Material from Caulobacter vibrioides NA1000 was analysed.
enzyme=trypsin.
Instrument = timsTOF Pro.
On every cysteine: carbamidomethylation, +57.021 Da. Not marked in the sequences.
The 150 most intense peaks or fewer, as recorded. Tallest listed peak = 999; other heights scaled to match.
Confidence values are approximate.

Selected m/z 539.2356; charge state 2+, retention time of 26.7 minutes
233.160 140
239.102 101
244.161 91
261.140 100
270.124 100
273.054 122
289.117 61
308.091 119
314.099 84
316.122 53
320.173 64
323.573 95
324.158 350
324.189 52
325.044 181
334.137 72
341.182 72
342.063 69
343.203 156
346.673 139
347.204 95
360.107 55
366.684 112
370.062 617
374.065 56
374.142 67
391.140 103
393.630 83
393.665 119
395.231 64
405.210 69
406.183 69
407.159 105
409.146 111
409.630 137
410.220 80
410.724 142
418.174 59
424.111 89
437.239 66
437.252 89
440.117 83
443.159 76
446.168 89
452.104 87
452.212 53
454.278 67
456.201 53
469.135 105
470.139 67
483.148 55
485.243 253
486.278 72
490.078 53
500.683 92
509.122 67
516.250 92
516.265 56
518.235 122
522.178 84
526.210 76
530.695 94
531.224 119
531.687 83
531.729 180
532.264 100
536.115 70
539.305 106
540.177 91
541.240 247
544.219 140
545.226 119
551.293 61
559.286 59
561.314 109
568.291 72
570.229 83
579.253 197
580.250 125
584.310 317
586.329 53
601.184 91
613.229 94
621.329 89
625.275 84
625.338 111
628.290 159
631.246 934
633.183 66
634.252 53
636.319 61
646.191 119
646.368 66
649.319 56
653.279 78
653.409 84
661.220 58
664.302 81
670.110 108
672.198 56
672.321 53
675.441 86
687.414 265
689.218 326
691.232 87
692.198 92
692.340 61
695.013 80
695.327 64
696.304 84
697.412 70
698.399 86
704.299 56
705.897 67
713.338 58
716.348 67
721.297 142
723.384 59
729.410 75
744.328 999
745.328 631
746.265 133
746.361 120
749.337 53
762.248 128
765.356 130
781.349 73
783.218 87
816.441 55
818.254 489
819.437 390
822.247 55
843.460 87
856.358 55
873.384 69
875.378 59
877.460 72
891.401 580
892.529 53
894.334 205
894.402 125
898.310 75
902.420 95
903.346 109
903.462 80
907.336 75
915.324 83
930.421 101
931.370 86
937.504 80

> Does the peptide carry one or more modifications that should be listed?
No.

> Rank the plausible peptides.
DAFISHVCE
Posterior probability: 99%
Could also be: none close

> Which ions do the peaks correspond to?
y2 (308.09); y5++ (316.12); b3 (334.14); y3 (407.16); internal-ISHV (437.25); b5-H2O (516.25); y4-H2O (526.21); y4 (544.22); y5-H2O (613.23); y5 (631.25); y6 (744.33); y6 isotope (745.33); y7-H2O (873.38); y7 (891.40); a8 (902.42); b8 (930.42)